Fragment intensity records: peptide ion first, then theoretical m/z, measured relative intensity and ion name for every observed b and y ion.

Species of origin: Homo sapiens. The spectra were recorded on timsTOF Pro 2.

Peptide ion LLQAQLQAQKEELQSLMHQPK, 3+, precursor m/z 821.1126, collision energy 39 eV
426.271	72	b4
509.283	39	y4
640.324	16	y5
667.414	72	b6
690.878	62	b12^2
753.408	16	y6
833.933	92	y14^2
840.440	100	y7
866.509	62	b8
954.504	16	y16^2
1018.533	48	y17^2
1054.052	84	y18^2
1109.586	72	b19^2

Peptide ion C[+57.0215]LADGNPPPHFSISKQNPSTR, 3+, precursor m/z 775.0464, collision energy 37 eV
274.122	32	b2
345.159	50	b3
459.244	12	y8^2
460.186	67	b4
460.251	28	y4
517.208	22	b5
574.294	20	y5
603.772	26	b11^2
631.250	24	b6
701.365	44	y12^2
702.353	26	y6
747.346	88	b14^2
749.892	31	y13^2
798.418	58	y14^2
830.448	23	y7
846.944	100	y15^2
903.966	39	y16^2
917.480	44	y8
932.477	35	y17^2
989.990	14	y18^2
1025.509	73	y19^2
1030.564	26	y9
1082.051	42	y20^2
1117.596	23	y10
1264.664	11	y11
1498.776	21	y13

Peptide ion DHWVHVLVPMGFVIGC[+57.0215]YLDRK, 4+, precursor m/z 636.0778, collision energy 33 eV
387.688	54	b6^2
418.241	15	y3
439.172	66	b3
456.224	63	y7^2
493.764	60	b8^2
531.325	27	y4
538.241	25	b4
636.321	42	b11^2
675.300	52	b5
694.388	71	y5
774.368	53	b6
778.392	37	y13^2
911.440	58	y7
986.521	100	b8
1024.524	83	y8
1123.593	27	y9
1271.635	27	b11

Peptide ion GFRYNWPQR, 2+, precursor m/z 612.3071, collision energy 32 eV
400.230	88	y3
586.310	56	y4
700.353	79	y5
824.384	52	b6
863.416	100	y6
1049.495	25	b8

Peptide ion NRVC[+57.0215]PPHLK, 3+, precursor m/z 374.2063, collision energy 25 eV
260.197	18	y2
265.629	59	b4^2
271.151	100	b2
314.155	43	b5^2
362.682	18	b6^2
370.220	62	b3
397.256	69	y3
494.309	68	y4
530.250	42	b4
591.361	25	y5
627.303	19	b5

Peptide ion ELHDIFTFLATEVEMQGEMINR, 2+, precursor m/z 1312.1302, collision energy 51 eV
495.220	37	b4
533.286	16	y4
662.329	21	y5
856.420	15	b7
978.450	90	y8
1003.488	18	b8
1107.492	100	y9
1507.688	34	y13
1620.772	16	y14

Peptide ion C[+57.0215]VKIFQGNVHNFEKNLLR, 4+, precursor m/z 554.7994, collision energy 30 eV
288.203	51	y2
401.287	19	y3
501.285	39	b4
515.330	19	y4
585.823	42	y9^2
592.306	100	b10^2
648.354	20	b5
720.889	19	y12^2
1033.579	69	y8
1046.545	20	b9
1170.638	95	y9

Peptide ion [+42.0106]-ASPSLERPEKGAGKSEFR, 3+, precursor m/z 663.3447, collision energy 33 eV
322.187	74	y2
426.222	56	y8^2
538.262	61	y4
627.298	16	b6
633.328	44	b12^2
666.357	67	y5
681.368	44	y12^2
723.378	16	y6
745.889	46	y13^2
783.400	36	b7
794.416	41	y7
802.431	16	y14^2
845.947	100	y15^2
894.474	59	y16^2
979.532	64	y9
1137.590	18	b10

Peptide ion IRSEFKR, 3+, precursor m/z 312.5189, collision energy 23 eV
270.192	47	b2
303.214	84	y2
357.224	66	b3
411.733	84	y6^2
450.282	98	y3
486.267	100	b4
579.325	70	y4
633.336	73	b5
666.357	31	y5

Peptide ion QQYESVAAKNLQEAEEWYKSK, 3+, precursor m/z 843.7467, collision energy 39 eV
234.145	20	y2
257.124	42	b2
356.195	29	y5^2
362.240	43	y3
420.188	46	b3
485.237	21	y7^2
503.254	17	b9^2
520.756	35	y8^2
525.303	34	y4
549.230	11	b4
560.275	22	b10^2
585.277	16	y9^2
616.817	19	b11^2
636.262	16	b5
649.307	43	y10^2
705.849	23	y11^2
711.382	52	y5
735.331	16	b6
745.368	22	b13^2
762.870	5	y12^2
780.886	4	b14^2
806.368	4	b7
826.918	14	y13^2
840.425	13	y6
845.408	19	b15^2
862.436	50	y14^2
877.405	17	b8
897.955	100	y15^2
909.929	16	b16^2
947.489	36	y16^2
969.468	50	y7
991.005	83	y17^2
1040.505	46	y8
1055.526	13	y18^2
1084.500	18	b18^2
1119.543	20	b10
1137.058	86	y19^2
1169.547	52	y9
1192.064	17	b20^2
1201.087	4	y20^2
1232.627	5	b11
1297.606	23	y10
1410.690	18	y11
1524.733	20	y12
1652.828	4	y13

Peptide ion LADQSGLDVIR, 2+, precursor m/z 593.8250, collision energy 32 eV
288.203	38	y2
300.155	42	b3
387.271	17	y3
502.298	100	y4
515.246	7	b5
615.382	32	y5
672.404	60	y6
685.352	17	b7
759.436	97	y7
887.495	34	y8
1002.521	50	y9
1073.559	30	y10